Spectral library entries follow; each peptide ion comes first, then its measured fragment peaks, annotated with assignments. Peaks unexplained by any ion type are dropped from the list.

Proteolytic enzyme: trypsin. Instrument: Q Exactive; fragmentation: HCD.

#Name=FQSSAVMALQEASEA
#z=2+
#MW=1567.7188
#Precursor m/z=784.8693
mz                       RelativeIntensity (%)    ion
==========================================================================
120.081                  93                       immonium F
201.087                  100                      y(2)-H2O
219.098                  14                       y(2)
228.098                  17                       internal-SSA-H2O
246.109                  15                       internal-SSA
259.108                  21                       b(2)-NH3
276.135                  62                       b(2)
288.119                  20                       y(3)-H2O
302.153                  14                       internal-AVM
306.130                  18                       y(3)
311.135                  14                       internal-QEA-H2O
313.187                  12                       internal-ALQ
329.146                  31                       internal-QEA
345.177                  20                       internal-SSAV
363.167                  13                       b(3)
371.194                  17                       internal-LQE
444.228                  14                       internal-MALQ
616.261                  14                       y(6)-H2O
620.303                  12                       b(6)
751.343                  15                       b(7)
822.382                  22                       b(8)
Conf.: secure